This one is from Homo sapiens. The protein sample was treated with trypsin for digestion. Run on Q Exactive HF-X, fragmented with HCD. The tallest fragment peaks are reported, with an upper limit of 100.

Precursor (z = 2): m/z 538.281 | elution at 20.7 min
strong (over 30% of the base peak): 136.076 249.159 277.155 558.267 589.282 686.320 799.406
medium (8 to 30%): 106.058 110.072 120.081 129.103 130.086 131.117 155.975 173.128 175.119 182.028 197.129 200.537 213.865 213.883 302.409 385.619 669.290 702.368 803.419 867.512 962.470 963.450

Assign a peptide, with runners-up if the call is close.
IYLQNGPDR
Confidence in the match: firm, 99%
Other contenders: none found

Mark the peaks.
175.119 = y1 | 558.267 = y5 | 686.320 = y6 | 799.406 = y7 | 962.470 = y8 | 277.155 = b2 | 669.290 = y6-NH3 | 249.159 = a2 | 136.076 = imm(Y)

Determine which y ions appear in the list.
y1, y5, y6, y7 and y8.

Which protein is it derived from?
Ceruloplasmin (CP, P00450), residues 54 to 62.

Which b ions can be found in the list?
b2.

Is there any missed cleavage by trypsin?
Count: 0.